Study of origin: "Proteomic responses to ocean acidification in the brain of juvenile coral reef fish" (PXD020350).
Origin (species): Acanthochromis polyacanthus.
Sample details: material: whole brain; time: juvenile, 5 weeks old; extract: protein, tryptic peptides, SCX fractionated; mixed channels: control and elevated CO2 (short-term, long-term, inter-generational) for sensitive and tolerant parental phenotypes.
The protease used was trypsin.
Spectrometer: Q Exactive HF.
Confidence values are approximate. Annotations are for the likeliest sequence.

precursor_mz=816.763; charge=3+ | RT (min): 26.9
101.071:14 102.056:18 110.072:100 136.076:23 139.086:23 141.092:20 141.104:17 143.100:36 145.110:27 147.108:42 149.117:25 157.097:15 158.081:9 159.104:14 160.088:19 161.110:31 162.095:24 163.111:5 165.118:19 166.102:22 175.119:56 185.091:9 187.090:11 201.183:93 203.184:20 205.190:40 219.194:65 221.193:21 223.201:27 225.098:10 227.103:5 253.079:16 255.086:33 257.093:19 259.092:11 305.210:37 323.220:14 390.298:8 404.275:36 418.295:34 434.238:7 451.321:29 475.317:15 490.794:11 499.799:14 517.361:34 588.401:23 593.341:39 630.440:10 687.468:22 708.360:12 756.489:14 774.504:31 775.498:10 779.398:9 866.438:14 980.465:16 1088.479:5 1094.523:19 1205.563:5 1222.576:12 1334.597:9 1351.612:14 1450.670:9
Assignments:
y1 +R	175.119
y5	593.341
y6 +D	708.360
y7 +A	779.398
y8 +S	866.438
y9 +N	980.465
y10 +N	1094.523
y11 +Q	1222.576
y12 +E	1351.612
y13 +V	1450.670
b1 +[iTRAQ8plex]-L	418.295
b2 +G	475.317
b3 +L	588.401
b4 +V	687.468
b5 +S	774.504
b7^2 +HS	499.799
y3-NH3	434.238
y11-NH3	1205.563
y12-NH3	1334.597
b5-H2O	756.489
b7-H2O^2	490.794
a1	390.298
imm Q	101.071
imm E	102.056
imm H	110.072
imm Y	136.076
tag ion	305.210
Match: [iTRAQ8plex]-LGLVSHSVEQNNSADAAYLR
Confidence: high, 99%
Modifications: an iTRAQ 8-plex tag on the N-terminus | Molecular formula: C98[13C]7H170N31[15N]O35 | Monoisotopic mass: 2447.2712 Da | Matched intensity: 40% | Protein's organism: Acanthochromis polyacanthus | Order taken from the database: H6-S7, A16-L19